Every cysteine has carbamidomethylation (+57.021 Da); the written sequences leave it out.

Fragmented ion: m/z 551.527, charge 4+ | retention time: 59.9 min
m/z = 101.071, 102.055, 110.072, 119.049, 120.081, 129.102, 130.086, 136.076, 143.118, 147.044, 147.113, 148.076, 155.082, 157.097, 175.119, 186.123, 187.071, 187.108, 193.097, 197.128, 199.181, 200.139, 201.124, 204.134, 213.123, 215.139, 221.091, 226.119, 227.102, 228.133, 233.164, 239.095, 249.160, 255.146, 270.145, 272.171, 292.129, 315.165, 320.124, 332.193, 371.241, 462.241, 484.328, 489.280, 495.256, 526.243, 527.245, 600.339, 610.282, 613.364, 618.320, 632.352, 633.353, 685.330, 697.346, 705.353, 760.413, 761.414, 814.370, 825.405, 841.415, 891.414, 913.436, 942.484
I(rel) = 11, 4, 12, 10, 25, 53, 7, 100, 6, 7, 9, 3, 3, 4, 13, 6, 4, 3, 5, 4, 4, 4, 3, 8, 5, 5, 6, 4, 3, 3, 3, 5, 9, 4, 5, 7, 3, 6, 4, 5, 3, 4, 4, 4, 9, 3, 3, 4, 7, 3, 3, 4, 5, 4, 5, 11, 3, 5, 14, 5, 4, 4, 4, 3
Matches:
- YGVQADRVDKSAVGFDYQGK, good
Modified residues: none; Molecular formula: C97H147N27O32; Share of listed intensity explained: 60%; Bonds covered: 8 of 19; Protein: Src substrate cortactin (CTTN, Q14247); Residues: 162-181; Precursor neutral mass: 2202.079 Da
What each peak is:
147.11  y1
204.13  y2
332.19  y3
495.26  y4
610.28  y5
814.37  y7
913.44  y8
221.09  b2
129.10  y1-H2O
130.09  y1-NH3
186.12  y2-H2O
187.11  y2-NH3
315.17  y3-NH3
527.25  y10-H2O++
193.10  a2
157.10  internal GV
187.07  internal AD
200.14  internal VQ-CO
228.13  internal VQ
292.13  internal YQ
320.12  internal GFD
101.07  Q immonium
120.08  F immonium
136.08  Y immonium

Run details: Taxonomy: Homo sapiens. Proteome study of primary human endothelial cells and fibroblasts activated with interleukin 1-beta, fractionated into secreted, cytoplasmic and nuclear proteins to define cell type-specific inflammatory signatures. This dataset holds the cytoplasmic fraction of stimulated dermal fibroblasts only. Digestion: trypsin. The data were collected using HCD fragmentation.